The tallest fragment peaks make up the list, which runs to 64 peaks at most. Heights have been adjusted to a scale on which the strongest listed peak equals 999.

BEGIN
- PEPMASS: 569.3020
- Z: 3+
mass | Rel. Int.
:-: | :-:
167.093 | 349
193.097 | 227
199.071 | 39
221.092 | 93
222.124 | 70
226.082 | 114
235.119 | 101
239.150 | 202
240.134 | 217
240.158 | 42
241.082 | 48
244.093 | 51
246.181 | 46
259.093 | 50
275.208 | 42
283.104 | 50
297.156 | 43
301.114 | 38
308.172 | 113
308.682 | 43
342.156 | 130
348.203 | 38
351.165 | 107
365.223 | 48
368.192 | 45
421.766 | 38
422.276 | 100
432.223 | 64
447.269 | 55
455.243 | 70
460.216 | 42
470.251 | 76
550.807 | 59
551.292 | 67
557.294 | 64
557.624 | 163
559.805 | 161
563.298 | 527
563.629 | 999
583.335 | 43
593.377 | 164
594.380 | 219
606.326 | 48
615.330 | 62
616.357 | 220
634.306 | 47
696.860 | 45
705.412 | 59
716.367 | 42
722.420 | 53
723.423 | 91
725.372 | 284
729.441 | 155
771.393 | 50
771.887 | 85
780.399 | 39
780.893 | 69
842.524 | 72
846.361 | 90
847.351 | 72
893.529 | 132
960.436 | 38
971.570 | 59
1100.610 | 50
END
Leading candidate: QKGYEEEIIH[Carbamidomethyl]FKK (probable)
Monoisotopic mass: 1704.8835 Da
Precursor mass error: +0.4 ppm
Bond coverage: 11 of 12
Precursor neutral mass: 1704.884 Da
Fragment assignments: 193.097 int GY-CO, 221.092 int GY, 239.150 b2-H2O, 240.134 b2-NH3, 241.082 int EE-H2O, 259.093 int EE, 275.208 y2, 297.156 b3-NH3, 308.172 int IH[Carbamidomethyl], 308.682 y4++, 342.156 int H[Carbamidomethyl]F, 365.223 y5++, 421.766 y6++, 422.276 y3, 455.243 int IH[Carbamidomethyl]F, 460.216 b4-NH3, 470.251 int H[Carbamidomethyl]FK, 550.807 y8++, 563.298 p-H2O+++, 563.629 p-NH3+++, 583.335 int IH[Carbamidomethyl]FK, 606.326 y9-H2O++, 615.330 y9++, 616.357 y4, 634.306 b10-NH3++, 696.860 y10++, 716.367 y11-H2O++, 725.372 y11++, 729.441 y5, 771.393 b12-H2O++, 771.887 b12-NH3++, 780.399 b12++, 842.524 y6, 846.361 b7-H2O, 847.351 b7-NH3, 960.436 b8-NH3, 971.570 y7, 1100.610 y8

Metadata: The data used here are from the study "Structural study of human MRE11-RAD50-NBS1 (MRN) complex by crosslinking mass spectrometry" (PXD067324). Species sampled: Homo sapiens. Protease used: trypsin. MS/MS acquired on Orbitrap Exploris 480. Multiply charged fragments may be listed at their singly charged m/z, since the data were charge-deconvoluted.